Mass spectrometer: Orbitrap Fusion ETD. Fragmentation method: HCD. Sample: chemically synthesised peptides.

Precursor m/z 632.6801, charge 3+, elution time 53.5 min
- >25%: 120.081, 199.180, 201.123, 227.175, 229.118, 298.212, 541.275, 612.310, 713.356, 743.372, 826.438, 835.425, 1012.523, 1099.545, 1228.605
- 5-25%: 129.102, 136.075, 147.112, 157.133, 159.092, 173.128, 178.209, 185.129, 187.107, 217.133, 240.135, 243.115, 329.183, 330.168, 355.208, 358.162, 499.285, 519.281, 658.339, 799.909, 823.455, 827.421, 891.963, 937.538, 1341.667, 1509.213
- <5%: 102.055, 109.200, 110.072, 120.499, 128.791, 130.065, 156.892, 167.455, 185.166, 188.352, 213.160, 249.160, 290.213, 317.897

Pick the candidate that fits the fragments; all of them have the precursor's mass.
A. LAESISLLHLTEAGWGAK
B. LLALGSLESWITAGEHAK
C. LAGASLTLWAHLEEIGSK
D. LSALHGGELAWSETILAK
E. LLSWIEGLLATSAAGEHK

B, sequence LLALGSLESWITAGEHAK. Matched b and y ion counts: 3 for A, 16 for B, 3 for C, 3 for D and 6 for E.

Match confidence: 99%
Annotated peaks: 102.055 -> immonium E, 110.072 -> immonium H, 129.102 -> y1-H2O, 147.112 -> y1, 157.133 -> internal LA-CO, 159.092 -> immonium W, 185.129 -> internal LA, 199.180 -> a2, 201.123 -> y2-NH3, 227.175 -> b2, 298.212 -> b3, 329.183 -> internal ALGS, 330.168 -> internal SLE, 355.208 -> y3, 541.275 -> y5, 612.310 -> y6, 713.356 -> y7, 743.372 -> y14++, 799.909 -> y15++, 826.438 -> y8, 835.425 -> y16++, 891.963 -> y17++, 1012.523 -> y9, 1099.545 -> y10, 1228.605 -> y11, 1341.667 -> y12